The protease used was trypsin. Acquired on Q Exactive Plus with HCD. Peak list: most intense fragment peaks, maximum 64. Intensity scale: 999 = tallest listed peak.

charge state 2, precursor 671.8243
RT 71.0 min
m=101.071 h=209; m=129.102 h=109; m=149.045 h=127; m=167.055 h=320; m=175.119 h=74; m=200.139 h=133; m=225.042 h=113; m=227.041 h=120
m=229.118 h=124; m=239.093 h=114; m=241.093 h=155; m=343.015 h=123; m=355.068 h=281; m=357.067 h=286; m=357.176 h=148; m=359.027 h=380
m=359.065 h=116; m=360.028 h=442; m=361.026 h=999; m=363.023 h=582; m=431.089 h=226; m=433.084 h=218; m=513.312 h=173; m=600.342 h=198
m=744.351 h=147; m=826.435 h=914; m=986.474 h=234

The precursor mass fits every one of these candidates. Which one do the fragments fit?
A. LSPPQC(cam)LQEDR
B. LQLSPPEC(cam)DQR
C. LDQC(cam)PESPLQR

Answer C: LDQC(cam)PESPLQR. Ion types: b and y; matched: 1 for A, 1 for B and 7 for C.

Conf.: very high, 99%
Fragment matches:
101.07 Imm-Q
175.12 y1
229.12 b2
357.18 b3
513.31 y4
600.34 y5
826.44 y7
986.47 y8